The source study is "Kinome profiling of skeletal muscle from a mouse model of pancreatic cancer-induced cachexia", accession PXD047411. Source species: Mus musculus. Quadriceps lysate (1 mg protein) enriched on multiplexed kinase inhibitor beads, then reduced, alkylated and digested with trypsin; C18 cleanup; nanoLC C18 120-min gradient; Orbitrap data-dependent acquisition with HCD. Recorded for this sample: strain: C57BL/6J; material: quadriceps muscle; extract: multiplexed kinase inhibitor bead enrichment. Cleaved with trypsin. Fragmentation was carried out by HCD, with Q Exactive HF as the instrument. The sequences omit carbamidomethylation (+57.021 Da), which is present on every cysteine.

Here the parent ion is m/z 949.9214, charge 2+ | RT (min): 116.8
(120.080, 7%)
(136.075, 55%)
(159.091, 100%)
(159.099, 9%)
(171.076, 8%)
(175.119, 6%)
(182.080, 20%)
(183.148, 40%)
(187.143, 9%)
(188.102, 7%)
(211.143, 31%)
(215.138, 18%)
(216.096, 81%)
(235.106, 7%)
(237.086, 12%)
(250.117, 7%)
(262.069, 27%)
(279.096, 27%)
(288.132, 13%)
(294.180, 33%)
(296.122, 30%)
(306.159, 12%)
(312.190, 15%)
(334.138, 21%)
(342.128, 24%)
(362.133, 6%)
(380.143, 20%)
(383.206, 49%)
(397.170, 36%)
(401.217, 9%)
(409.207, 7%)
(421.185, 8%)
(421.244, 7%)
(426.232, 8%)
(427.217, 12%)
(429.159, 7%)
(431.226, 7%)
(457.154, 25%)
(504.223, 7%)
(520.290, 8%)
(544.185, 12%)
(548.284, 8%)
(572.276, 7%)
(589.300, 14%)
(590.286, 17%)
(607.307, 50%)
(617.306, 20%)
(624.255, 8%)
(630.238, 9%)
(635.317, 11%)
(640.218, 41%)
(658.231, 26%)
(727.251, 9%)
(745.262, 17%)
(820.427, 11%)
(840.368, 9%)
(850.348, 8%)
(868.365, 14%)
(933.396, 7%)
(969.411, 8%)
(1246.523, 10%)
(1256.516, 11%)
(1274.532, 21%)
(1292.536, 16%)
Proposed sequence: LTWFSPEDDGGSPITNY
Est. probability: 0.99
Elemental formula: C86H119N19O30 | Calculated monoisotopic mass: 1897.8370 Da | Precursor error: -4.6 ppm | Backbone bonds with an ion: 8 of 16 | Species: Mus musculus | Peptide ends: one end was not made by the enzyme | Residues the ladder does not order: L1-T2, P6-S12, P13-I14
Labelled peaks: 159.09 Imm-W, 216.10 internal-TN, 136.08 Imm-Y, 607.31 y5, 383.21 b3-H2O, 183.15 internal-PI-CO, 397.17 y3, 294.18 internal-PIT-H2O, 211.14 internal-PI, 296.12 y2, 279.10 y2-NH3, 457.15 internal-PEDD, 342.13 internal-PED, 1274.53 b12-H2O, 380.14 y3-NH3, 182.08 y1, 617.31 b5-H2O, 215.14 b2, 1292.54 b12, 312.19 internal-PIT, 589.30 y5-H2O, 288.13 internal-TW, 635.32 b5, 1246.52 y12-H2O, 401.22 b3, 187.14 a2, 421.19 internal-WFS, 548.28 b4, 426.23 internal-PITN, 520.29 a4, 429.16 internal-SPED, 235.11 internal-FS, 120.08 Imm-F, 188.10 internal-TN-CO